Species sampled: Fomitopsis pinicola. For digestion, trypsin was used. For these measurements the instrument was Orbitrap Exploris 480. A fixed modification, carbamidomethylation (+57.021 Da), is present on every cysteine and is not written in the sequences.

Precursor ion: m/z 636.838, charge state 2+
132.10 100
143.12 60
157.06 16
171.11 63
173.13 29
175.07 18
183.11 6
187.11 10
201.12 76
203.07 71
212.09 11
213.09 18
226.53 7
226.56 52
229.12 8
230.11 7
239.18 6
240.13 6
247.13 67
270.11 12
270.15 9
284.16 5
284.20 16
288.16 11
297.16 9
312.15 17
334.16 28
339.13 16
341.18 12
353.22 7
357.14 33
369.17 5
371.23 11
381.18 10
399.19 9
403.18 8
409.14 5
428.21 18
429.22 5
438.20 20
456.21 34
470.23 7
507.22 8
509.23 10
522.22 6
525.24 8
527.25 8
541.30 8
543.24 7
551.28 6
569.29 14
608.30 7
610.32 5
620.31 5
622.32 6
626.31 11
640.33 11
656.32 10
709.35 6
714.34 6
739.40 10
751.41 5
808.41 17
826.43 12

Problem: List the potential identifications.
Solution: AVISGPDVSISDI - 0.99

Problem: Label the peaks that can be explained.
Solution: 132.10 = y1, 143.12 = a2, 171.11 = b2, 229.12 = y2-18, 247.13 = y2, 270.11 = GPD internal, 270.15 = SIS-18 internal, 284.20 = b3, 288.16 = SIS internal, 312.15 = PDV internal, 334.16 = y3, 353.22 = b4-18, 357.14 = SGPD internal, 369.17 = GPDV internal, 371.23 = b4, 399.19 = PDVS internal, 403.18 = SISD internal, 622.32 = b7-18, 640.33 = b7, 739.40 = b8, 808.41 = b9-18, 826.43 = b9

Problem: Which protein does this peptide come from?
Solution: Enoyl reductase (ER) domain-containing protein (FOMPIDRAFT_1022297, S8FR83, Fomitopsis schrenkii), residues 363 to 375.